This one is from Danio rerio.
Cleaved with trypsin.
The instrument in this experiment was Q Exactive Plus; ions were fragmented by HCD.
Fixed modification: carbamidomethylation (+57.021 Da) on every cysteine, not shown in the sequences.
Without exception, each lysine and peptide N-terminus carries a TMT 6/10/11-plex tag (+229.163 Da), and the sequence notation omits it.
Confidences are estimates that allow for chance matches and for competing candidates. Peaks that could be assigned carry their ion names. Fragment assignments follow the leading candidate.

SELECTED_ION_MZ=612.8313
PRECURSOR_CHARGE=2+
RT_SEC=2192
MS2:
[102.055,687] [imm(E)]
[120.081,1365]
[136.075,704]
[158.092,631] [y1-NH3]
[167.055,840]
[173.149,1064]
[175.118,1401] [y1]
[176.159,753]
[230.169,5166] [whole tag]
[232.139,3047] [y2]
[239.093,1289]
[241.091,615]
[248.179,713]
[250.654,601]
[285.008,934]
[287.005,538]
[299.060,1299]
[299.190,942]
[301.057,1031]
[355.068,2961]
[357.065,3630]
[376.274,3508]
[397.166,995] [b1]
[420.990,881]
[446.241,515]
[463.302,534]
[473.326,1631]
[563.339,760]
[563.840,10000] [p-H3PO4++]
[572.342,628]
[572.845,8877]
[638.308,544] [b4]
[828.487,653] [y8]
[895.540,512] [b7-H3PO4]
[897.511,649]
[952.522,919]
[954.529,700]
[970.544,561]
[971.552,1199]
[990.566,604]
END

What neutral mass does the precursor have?
1223.648 Da, i.e. (m/z − 1.00728) × 2.

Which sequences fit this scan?
#1 S(+79.97)AGLLLEGR, 0.99

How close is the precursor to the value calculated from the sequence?
Against the calculated m/z of 612.8312, the error is +0.2 ppm.

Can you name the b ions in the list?
b1 and b4.